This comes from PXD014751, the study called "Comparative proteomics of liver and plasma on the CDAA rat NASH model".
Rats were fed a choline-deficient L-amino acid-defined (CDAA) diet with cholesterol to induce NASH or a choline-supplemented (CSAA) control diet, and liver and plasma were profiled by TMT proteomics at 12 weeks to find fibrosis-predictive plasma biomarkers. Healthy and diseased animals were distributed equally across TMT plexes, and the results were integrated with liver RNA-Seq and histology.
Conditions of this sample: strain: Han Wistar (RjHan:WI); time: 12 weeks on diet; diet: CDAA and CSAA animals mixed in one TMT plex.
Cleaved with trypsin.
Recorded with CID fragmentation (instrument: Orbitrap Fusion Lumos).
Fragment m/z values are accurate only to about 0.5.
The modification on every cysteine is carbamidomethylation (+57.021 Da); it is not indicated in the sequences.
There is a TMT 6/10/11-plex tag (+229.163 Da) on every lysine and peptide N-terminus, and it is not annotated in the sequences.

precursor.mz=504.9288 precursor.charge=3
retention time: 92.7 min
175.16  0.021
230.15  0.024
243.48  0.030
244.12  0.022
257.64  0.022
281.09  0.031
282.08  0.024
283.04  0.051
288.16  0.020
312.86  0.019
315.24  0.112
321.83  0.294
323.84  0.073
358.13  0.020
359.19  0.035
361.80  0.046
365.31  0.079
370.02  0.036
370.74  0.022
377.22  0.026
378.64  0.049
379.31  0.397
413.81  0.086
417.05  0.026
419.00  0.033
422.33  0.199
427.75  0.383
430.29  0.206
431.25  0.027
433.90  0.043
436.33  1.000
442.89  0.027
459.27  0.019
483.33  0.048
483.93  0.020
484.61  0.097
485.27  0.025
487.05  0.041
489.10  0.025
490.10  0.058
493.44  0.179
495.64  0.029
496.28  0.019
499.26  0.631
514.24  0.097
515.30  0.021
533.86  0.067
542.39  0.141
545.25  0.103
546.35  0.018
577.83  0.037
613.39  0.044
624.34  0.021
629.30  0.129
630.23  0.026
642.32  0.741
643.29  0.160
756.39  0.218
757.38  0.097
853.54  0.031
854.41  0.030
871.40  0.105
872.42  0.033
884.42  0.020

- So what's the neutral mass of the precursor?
  Taking the proton mass 1.00728 off the m/z and then multiplying by 3 gives 1511.765 Da.

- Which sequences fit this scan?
  FHDQNPDAALR
Estimated probability: 99%

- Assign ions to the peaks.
  y_1: 175.16
b_2++: 257.64
y_2: 288.16
b_3++: 315.24
y_6++: 321.83
y_3: 359.19
b_1: 377.22
y_7++: 378.64
y_4: 430.29
y_4 13C: 431.25
b_5++: 436.33
y_8++: 442.89
b_6++: 484.61
parent-H2O+++: 499.26
b_2: 514.24
b_2 13C: 515.30
b_7++: 542.39
y_5: 545.25
y_5 13C: 546.35
b_8++: 577.83
b_9++: 613.39
y_6-H2O: 624.34
b_3: 629.30
b_3 13C: 630.23
y_6: 642.32
y_6 13C: 643.29
y_7: 756.39
b_5: 871.40
b_5 13C: 872.42
y_8: 884.42